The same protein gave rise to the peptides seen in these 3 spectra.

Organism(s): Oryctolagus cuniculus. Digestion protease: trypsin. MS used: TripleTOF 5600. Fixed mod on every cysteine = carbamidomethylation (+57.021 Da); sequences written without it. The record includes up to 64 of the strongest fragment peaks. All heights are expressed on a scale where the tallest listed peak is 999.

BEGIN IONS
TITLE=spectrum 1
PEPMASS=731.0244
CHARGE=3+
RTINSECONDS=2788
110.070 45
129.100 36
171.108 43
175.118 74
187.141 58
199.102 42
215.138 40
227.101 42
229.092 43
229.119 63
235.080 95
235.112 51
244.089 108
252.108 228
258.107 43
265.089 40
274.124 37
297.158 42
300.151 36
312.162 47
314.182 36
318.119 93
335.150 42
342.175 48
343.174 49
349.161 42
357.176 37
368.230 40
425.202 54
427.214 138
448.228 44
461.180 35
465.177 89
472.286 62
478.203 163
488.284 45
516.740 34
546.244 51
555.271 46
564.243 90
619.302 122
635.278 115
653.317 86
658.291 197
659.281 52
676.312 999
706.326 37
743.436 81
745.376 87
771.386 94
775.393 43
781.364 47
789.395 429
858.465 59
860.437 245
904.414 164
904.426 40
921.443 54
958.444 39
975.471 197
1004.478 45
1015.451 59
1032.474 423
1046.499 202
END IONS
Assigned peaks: {"y1 +R": 175.118, "y2 +C": 335.150, "y3 +L": 448.228, "y5 +GN": 619.302, "y8 +ALG": 860.437, "y9 +D": 975.471, "y10 +A": 1046.499, "b2 +NH": 252.108, "b3 +P": 349.161, "b4 +E": 478.203, "b6 +PT": 676.312, "b7 +L": 789.395, "b8 +D": 904.414, "b9 +Q": 1032.474, "b9++": 516.740, "y2-NH3": 318.119, "y9-NH3": 958.444, "b2-NH3": 235.080, "b4-NH3": 461.180, "b6-H2O": 658.291, "b6-NH3": 659.281, "b7-H2O": 771.386, "b9-NH3": 1015.451, "a9": 1004.478, "TL internal": 215.138, "PE internal": 227.101, "GGN internal": 229.092, "LD internal": 229.119, "ADA internal": 258.107, "LGGN internal": 342.175, "LDQ internal": 357.176, "PEPT internal": 425.202, "PEPTLD internal": 653.317, "immonium H": 110.070}
Suggested sequence: NHPEPTLDQLADALGGNLCR [99%]

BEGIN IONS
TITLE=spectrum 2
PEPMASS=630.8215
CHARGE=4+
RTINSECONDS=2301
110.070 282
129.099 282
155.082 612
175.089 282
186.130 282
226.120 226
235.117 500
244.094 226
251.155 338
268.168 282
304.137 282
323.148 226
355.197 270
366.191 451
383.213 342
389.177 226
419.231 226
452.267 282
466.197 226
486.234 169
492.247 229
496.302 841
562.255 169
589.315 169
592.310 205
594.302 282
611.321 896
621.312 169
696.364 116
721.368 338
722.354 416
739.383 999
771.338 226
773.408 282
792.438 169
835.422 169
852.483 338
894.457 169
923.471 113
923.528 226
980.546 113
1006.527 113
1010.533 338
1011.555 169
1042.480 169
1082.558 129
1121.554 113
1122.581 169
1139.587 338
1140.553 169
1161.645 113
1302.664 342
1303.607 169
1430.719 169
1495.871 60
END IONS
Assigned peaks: {"y3 +HAR": 383.213, "y4 +L": 496.302, "y5 +D": 611.321, "y6 +Q": 739.383, "y7 +L": 852.483, "y9 +SA": 1010.533, "y10 +E": 1139.587, "y11 +Y": 1302.664, "y12 +K": 1430.719, "y19++": 1082.558, "y21+++ +PG": 773.408, "y3-NH3": 366.191, "y5-NH3": 594.302, "y6-H2O": 721.368, "y6-NH3": 722.354, "y10-H2O": 1121.554, "a2": 175.089, "PG internal": 155.082, "APG internal": 226.120, "PH internal": 235.117, "QD internal": 244.094, "PGLS internal": 355.197, "immonium H": 110.070}
Suggested sequence: MAPGLSPHLADKYESALQDLHAR [99%]

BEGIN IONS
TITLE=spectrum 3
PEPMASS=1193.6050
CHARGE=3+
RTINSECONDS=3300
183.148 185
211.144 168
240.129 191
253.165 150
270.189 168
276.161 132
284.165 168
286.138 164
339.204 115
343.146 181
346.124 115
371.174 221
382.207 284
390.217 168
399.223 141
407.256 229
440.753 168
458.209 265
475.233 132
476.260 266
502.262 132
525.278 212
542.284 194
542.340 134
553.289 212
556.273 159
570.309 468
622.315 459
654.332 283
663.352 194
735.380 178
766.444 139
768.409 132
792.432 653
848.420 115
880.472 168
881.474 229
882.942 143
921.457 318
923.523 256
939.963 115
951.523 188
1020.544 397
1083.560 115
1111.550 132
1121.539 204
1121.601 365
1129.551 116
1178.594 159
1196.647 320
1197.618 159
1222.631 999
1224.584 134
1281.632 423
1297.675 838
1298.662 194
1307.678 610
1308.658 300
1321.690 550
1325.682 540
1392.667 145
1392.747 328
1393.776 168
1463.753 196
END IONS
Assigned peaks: {"y6": 622.315, "y8 +GI": 792.432, "y9 +E": 921.457, "y10 +V": 1020.544, "y11 +T": 1121.601, "y12 +T": 1222.631, "y13 +V": 1321.690, "y14 +A": 1392.747, "y15 +A": 1463.753, "b2 +IR": 270.189, "b3 +H": 407.256, "b4 +Y": 570.309, "b6 +PV": 766.444, "b7 +N": 880.472, "b8 +A": 951.523, "b8++": 476.260, "b9 +C": 1111.550, "b9++": 556.273, "b11 +LT": 1325.682, "b11++": 663.352, "b13++ +PI": 768.409, "b14++ +C": 848.420, "b20++": 1129.551, "y10-NH3++": 502.262, "b2-NH3": 253.165, "b3-NH3": 390.217, "b4-NH3": 553.289, "b11-H2O": 1307.678, "b11-NH3": 1308.658, "b11-H2O++": 654.332, "b15-H2O++": 882.942, "b16-NH3++": 939.963, "a8": 923.523, "a11": 1297.675, "PI-CO internal": 183.148, "PI internal": 211.144, "VEG internal": 286.138, "PIC internal": 371.174, "PVNA internal": 382.207, "VEGI internal": 399.223, "PICS internal": 458.209}
Suggested sequence: IRHYPVNACLTPICSLYGAAVTTVEGIGSTTTR [99%]

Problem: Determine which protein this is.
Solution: Aldehyde oxidase 1 (AOX1, P80456).

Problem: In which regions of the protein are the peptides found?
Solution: IRHYPVNACLTPICSLYGAAVTTVEGIGSTTTR (66-98), NHPEPTLDQLADALGGNLCR (131-150), MAPGLSPHLADKYESALQDLHAR (537-559).

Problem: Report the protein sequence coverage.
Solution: Sequence coverage: 76/1334 residues, 6%.